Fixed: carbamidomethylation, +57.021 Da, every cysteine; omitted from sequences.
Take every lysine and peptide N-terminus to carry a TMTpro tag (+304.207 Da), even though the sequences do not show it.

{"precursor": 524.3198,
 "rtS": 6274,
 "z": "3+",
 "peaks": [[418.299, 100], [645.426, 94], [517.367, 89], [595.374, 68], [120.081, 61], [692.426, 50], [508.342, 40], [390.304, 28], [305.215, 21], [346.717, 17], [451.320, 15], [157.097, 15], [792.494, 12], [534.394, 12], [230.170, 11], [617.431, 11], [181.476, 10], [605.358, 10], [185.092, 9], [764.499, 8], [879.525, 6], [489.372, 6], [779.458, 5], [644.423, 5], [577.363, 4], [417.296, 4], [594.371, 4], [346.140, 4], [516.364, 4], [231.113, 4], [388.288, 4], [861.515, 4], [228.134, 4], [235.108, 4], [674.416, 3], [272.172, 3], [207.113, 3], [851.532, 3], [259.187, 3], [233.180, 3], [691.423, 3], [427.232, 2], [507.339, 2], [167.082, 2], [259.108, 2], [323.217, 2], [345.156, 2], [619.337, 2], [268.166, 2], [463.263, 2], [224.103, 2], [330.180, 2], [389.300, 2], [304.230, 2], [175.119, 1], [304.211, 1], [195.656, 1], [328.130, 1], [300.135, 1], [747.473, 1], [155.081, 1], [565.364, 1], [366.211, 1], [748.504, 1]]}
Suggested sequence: IVQFSPSGK
Assignment confidence: 0.99
Competing matches: none close
Modifications: only the fixed ones
Share of listed intensity explained: 85%
Backbone bonds with an ion: 8 of 8
Precursor neutral mass: 1569.938 Da
Fragment annotation: 451.320 = y1, 508.342 = y2, 595.374 = y3, 692.426 = y4, 346.717 = y4^2, 779.458 = y5, 418.299 = b1, 517.367 = b2, 645.426 = b3, 792.494 = b4, 879.525 = b5, 577.363 = y3-H2O, 674.416 = y4-H2O, 861.515 = b5-H2O, 390.304 = a1, 489.372 = a2, 617.431 = a3, 764.499 = a4, 851.532 = a5, 157.097 = SP-CO internal, 167.082 = SP-H2O internal, 185.092 = SP internal, 207.113 = FS-CO internal, 228.134 = VQ internal, 235.108 = FS internal, 120.081 = imm F, 305.215 = tag ion

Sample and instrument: The study's record names Homo sapiens and Mus musculus. Sample conditions: run type: fraction series; material: hippocampus; tmt channels: wild type and Crbn knockout mice (4 each); fraction: 7. Digestion protease: trypsin. MS2 spectra: HCD, acquired on Orbitrap Eclipse.